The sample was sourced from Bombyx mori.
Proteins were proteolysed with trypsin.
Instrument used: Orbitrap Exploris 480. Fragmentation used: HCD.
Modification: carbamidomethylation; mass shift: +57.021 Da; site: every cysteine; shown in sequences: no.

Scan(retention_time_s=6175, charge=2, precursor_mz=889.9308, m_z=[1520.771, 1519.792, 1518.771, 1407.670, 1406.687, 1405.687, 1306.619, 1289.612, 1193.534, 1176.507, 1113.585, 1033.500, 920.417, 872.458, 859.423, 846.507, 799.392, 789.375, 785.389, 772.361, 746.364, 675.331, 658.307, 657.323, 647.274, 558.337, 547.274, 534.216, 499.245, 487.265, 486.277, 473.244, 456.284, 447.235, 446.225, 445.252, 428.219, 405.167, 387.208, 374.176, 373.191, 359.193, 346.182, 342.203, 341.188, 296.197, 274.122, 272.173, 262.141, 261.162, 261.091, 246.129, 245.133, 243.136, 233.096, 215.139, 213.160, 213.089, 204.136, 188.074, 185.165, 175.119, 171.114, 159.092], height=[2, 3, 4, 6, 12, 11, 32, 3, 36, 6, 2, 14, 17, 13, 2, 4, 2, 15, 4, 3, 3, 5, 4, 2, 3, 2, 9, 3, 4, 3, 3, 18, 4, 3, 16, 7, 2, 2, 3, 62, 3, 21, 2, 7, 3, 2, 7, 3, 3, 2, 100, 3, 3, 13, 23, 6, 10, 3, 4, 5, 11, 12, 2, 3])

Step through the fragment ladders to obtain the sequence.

The precursor, m/z 889.9308 with charge state 2+, has neutral mass 1777.847 Da.

Reading from the C-terminal end, the y series starts at water plus a proton (19.018):
y2 262.141: +243.123 = a gap that may be D + K, or R + S (this step gives no order)
y3 359.193: +97.052 = P
y4 446.225: +87.032 = S
y5 547.274: +101.049 = T
y6 675.331: +128.057 = Q
y7 789.375: +114.044 = N
y8 920.417: +131.042 = M
y9 1033.500: +113.083 = L/I
y10 1193.534: +160.034 = C(+57.02)
y11 1306.619: +113.085 = L/I
y12 1405.687: +99.068 = V
y13 1518.771: +113.084 = L/I
What remains between the final y ion and the whole peptide (MH+)? 260.08 = a gap that may be E + M (this step gives no order)

b series, N-terminal end first, starting from the mass of a proton (1.007):
b2 261.091: +260.084 = a gap that may be E + M (this step gives no order)
b3 374.176: +113.085 = L/I
b4 473.244: +99.068 = V
b6 746.364: +273.120 = a gap that may be C(+57.02) + L/I, or S + W (this step gives no order)

Combined: [260.084 Da]LVLCLMNQTSP[243.123 Da]. These steps give only the mass of each gap. Any L could be I.

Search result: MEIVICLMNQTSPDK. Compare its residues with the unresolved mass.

Gap 260.084 -> ME (260.083)
Gap 243.123 -> DK (243.122)
Peptide mass: 1777.841 Da (calculated).

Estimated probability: 99%
Ions assigned: int IV-CO (185.165), int PD (213.089), int IV (213.160), int EI-CO (215.139), a2 (233.096), int EI (243.136), int LM (245.133), int IC-CO (246.129), b2 (261.091), y2 (262.141), int IC (274.122), int EIV (342.203), a3 (346.182), y3 (359.193), int VIC (373.191), b3 (374.176), int ICL (387.208), int CLM (405.167), y4-H2O (428.219), a4 (445.252), y4 (446.225), b4 (473.244), int IVIC (486.277), y5 (547.274), y6-H2O (657.323), y6-NH3 (658.307), y6 (675.331), b6 (746.364), y7 (789.375), y8 (920.417), y9 (1033.500), y10-NH3 (1176.507), y10 (1193.534), y11 (1306.619), y12 (1405.687), y12 isotope (1406.687), y13 (1518.771)